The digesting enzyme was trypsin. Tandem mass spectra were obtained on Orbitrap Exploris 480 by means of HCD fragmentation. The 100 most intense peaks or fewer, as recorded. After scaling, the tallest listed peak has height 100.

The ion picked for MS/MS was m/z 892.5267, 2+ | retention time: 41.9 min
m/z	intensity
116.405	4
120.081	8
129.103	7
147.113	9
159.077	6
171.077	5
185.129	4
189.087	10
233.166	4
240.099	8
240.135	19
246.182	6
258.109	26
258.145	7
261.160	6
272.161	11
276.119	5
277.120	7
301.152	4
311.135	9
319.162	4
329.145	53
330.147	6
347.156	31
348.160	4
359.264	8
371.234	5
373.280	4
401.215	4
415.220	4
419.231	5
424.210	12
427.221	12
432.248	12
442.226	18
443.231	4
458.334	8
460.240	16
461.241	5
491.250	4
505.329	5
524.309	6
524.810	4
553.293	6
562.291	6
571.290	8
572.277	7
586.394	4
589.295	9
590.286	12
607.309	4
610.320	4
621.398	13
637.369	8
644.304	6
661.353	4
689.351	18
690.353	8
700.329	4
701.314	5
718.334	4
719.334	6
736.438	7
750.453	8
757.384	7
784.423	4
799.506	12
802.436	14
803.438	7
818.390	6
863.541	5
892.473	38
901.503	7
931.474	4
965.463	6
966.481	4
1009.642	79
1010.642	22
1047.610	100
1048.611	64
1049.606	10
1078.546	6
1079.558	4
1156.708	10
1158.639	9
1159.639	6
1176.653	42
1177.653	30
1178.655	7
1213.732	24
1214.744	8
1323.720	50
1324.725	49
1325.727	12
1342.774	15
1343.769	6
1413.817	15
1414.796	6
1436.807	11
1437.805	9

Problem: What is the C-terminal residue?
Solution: Lysine (K)

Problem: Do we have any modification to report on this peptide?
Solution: The answer is no.

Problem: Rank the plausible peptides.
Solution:
* GTVIAEGFPIGGVNVIIK (confidence 0.90)

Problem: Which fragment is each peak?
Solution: 1009.642 is y10 | 258.109 is internal-AEG | 1213.732 is y12 | 1010.642 is y10 13C | 240.135 is b3-H2O | 1413.817 is y14 | 1342.774 is y13 | 799.506 is y8 | 1156.708 is y11 | 147.113 is y1 | 1214.744 is y12 13C | 240.099 is internal-AEG-H2O | 120.081 is imm. F | 258.145 is b3 | 129.103 is y1-H2O | 757.384 is b8-H2O | 553.293 is b6-H2O | 1343.769 is y13 13C | 159.077 is b2 | 371.234 is b4 | 505.329 is y10++ | 586.394 is y5 | 373.280 is y3 | 610.320 is b7-H2O
Further peaks fit a co-eluting peptide: STSALFEPTLDYVIVK/2 at m/z 891.98, with 189.087 is b2 | 246.182 is y2 | 276.119 is b3 | 347.156 is b4 | 359.264 is y3 | 458.334 is y4 | 460.240 is b5 | 607.309 is b6 | 621.398 is y5 | 1047.610 is y9 | 1176.653 is y10 | 1323.720 is y11 | 1436.807 is y12